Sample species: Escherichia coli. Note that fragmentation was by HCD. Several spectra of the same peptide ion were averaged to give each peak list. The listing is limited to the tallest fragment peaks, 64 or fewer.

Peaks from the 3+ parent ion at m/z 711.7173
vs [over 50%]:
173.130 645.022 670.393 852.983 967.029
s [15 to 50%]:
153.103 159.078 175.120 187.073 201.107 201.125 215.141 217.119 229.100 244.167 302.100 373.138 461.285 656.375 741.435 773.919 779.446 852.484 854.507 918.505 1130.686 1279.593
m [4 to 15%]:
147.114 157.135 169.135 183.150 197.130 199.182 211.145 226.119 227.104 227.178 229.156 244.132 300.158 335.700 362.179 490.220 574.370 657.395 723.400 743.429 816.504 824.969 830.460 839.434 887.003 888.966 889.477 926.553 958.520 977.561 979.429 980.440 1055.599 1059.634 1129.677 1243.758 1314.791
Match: TVPMFNEALAELN[Deamidated]KIASRK (weak); or TVPMFN[Deamidated]EALAELNKIASRK (very weak)
Same sequence; the site is what is uncertain.
Protein match: Small ribosomal subunit protein uS2 (rpsB, P0A7V0)
Protein positions: 46-64
Annotation (first sequence): 147.114 = y1, 461.285 = y4, 574.370 = y5, 1059.634 = y9, 1130.686 = y10, 1243.758 = y11, 1314.791 = y12, 779.446 = y14++, 852.983 = y15++, 918.505 = y16++, 967.029 = y17++, 645.022 = y17+++, 201.125 = b2, 958.520 = y17-NH3++, 173.130 = a2, 490.220 = int(PMFN)